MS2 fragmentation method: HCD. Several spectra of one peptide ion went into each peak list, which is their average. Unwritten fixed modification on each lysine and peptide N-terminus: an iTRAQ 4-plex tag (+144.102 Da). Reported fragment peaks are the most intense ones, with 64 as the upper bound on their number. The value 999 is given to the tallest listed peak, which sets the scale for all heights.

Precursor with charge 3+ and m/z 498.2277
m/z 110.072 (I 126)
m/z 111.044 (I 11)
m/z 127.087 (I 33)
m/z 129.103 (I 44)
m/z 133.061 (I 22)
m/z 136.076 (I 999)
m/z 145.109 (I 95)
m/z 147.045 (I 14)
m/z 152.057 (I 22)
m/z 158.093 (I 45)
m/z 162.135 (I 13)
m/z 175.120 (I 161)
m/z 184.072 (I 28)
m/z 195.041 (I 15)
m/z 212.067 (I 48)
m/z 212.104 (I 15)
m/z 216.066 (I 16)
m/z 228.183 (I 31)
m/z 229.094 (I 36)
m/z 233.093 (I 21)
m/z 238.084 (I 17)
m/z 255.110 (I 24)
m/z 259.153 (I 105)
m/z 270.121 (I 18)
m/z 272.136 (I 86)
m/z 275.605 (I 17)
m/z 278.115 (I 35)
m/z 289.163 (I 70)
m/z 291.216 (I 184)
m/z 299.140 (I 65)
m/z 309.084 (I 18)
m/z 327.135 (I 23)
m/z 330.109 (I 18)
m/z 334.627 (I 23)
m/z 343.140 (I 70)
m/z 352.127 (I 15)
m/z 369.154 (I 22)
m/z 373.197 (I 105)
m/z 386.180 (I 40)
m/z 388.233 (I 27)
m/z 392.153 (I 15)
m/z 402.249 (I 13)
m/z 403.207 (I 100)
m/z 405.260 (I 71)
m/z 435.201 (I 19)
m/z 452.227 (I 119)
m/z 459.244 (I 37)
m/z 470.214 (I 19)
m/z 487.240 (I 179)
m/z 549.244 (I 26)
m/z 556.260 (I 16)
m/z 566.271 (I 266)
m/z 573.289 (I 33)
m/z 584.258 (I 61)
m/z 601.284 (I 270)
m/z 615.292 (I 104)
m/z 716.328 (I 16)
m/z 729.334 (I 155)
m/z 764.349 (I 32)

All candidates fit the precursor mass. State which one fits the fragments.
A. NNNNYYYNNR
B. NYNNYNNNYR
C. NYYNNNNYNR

NNNNYYYNNR (A). Per candidate, the matched b and y ions number 10 for A, 4 for B and 5 for C.

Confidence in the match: near certain, 99%
Fragment annotation: Y immonium at 136.076; b(4) at 601.284; y(4) at 566.271; b(3) at 487.240; y(1) at 175.120; y(5) at 729.334; b(1) at 259.153; b(2) at 373.197; y(3) at 403.207; whole tag at 145.109; y(2)-NH3 at 272.136; y(2) at 289.163; internal-NNN at 343.140; internal-YY-CO at 299.140; b(4)-NH3 at 584.258; y(1)-NH3 at 158.093; y(3)-NH3 at 386.180; a(3) at 459.244; internal-NN at 229.094; internal-NY at 278.115; a(4) at 573.289; b(5) at 764.349; y(4)-NH3 at 549.244; internal-YY at 327.135; b(3)-NH3 at 470.214; internal-NNY at 392.153